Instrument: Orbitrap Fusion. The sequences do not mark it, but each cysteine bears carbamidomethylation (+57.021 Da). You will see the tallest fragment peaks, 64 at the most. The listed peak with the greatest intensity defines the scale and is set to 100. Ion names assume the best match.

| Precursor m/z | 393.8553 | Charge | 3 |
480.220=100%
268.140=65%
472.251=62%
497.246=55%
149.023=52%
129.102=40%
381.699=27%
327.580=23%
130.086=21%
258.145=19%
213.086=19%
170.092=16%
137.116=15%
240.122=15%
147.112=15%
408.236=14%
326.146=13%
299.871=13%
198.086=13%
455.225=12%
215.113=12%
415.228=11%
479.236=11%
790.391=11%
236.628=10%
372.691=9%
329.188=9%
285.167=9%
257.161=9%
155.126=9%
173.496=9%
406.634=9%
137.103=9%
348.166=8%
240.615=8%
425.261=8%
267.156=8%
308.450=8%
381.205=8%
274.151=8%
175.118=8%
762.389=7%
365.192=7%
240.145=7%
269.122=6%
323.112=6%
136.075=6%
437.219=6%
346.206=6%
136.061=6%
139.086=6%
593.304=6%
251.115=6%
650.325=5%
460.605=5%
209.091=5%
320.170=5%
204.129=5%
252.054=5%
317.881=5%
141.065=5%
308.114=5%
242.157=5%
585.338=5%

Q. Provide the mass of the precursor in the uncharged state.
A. From (m/z − 1.00728) × 3 we get 1178.544 Da.

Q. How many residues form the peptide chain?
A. The peptide is 10 residues long.

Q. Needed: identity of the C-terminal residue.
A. K = lysine.

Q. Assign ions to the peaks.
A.
147.112 y1 +K
346.206 y3 +AQ
285.167 b2 +QR
497.246 b4 +PD
129.102 y1-18
130.086 y1-17
257.161 y2-18
258.145 y2-17
329.188 y3-17
415.228 y4-98
472.251 y5-98
236.628 y5-98^2+
585.338 y6-98
267.156 b2-18
268.140 b2-17
365.192 b3-17
479.236 b4-18
480.220 b4-17
240.122 b4-18^2+
240.615 b4-17^2+
593.304 b5-17
650.325 b6-17
213.086 int. PD

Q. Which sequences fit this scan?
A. QRPDLGS[+79.9663]AQK (0.99)